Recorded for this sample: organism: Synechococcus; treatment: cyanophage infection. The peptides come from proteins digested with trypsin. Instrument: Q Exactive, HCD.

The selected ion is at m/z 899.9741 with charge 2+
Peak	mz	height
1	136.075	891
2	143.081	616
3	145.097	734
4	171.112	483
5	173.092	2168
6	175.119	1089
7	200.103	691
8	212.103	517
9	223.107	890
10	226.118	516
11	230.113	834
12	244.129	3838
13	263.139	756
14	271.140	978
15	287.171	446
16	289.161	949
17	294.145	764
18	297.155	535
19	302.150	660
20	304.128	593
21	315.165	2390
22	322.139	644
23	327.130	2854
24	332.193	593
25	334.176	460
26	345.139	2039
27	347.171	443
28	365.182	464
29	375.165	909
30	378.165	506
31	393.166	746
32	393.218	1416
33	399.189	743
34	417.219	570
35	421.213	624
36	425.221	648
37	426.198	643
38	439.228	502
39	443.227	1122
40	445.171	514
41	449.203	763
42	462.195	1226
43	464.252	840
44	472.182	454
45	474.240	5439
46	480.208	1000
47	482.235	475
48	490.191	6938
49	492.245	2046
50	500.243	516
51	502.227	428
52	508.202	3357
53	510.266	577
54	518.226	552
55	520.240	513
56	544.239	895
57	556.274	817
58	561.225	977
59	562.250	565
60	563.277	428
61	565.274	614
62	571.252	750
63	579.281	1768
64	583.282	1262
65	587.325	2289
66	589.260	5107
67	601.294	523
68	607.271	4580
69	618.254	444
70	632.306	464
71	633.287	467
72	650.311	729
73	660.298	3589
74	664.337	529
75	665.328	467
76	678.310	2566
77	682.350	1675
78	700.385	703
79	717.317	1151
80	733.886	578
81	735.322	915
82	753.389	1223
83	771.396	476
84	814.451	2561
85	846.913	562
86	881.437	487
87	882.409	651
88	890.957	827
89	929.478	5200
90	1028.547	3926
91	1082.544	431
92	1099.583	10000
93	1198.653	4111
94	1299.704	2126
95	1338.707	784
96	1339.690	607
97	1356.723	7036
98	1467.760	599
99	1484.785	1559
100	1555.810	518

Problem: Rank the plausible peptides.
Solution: TAAAQGTVAVDNILGQNR (0.99)

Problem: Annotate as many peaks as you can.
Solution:
y1+: 175.119
y2+: 289.161
y3+: 417.219
y4+: 474.240
y5+: 587.325
y7+: 814.451
y8+: 929.478
y9+: 1028.547
y10+: 1099.583
y11+: 1198.653
y12+: 1299.704
y13+: 1356.723
y14+: 1484.785
y15+: 1555.810
b2+: 173.092
b3+: 244.129
b4+: 315.165
b5+: 443.227
b6+: 500.243
b7+: 601.294
b9+: 771.396
y13-H2O+: 1338.707
y13-NH3+: 1339.690
y14-NH3+: 1467.760
y14-H2O++: 733.886
b3-H2O+: 226.118
b4-H2O+: 297.155
b5-NH3+: 426.198
b6-H2O+: 482.235
b7-H2O+: 583.282
b8-H2O+: 682.350
b9-H2O+: 753.389
a2+: 145.097
a4+: 287.171
internal-AA: 143.081
internal-VA: 171.112
internal-AQ: 200.103
internal-AAQ: 271.140

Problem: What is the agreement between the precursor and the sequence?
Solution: By calculation the m/z is 899.9739, which means an error of +0.2 ppm.

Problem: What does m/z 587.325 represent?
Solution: The identity of the m/z 587.325 peak is y5+: the last 5 residues (LGQNR), charge 1+.

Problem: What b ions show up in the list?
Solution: b2, b3, b4, b5, b6, b7 and b9.

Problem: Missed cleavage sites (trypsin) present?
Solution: No, none.